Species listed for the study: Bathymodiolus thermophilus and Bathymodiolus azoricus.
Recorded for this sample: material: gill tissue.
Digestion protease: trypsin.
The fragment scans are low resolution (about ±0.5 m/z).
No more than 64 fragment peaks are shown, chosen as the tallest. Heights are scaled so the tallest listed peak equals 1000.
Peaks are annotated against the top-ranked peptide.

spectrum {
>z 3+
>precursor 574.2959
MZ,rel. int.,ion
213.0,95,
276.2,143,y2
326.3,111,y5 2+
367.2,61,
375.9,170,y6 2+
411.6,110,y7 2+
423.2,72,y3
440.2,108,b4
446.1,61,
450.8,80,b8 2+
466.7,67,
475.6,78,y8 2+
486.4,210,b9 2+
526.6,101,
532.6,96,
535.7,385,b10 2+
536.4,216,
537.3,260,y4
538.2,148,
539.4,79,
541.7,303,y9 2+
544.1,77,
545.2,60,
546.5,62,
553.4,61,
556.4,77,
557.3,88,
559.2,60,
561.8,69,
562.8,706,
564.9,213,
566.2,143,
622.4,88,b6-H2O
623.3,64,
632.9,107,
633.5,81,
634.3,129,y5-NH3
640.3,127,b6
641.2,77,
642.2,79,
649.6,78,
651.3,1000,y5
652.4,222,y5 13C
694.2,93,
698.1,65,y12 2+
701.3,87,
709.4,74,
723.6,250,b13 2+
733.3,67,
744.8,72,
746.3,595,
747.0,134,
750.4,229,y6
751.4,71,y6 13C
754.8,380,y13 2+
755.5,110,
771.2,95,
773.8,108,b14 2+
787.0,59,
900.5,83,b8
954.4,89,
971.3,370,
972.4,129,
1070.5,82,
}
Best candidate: VLNLSIMEAVNNM[Oxidation]TR (0.99)
Formula: C71H125N21O24S2; Calculated mass: 1719.8648 Da; Mass error: +0.6 ppm; Bonds covered: 12 of 14; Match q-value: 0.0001; Order taken from the database: V1-L2, S5-I6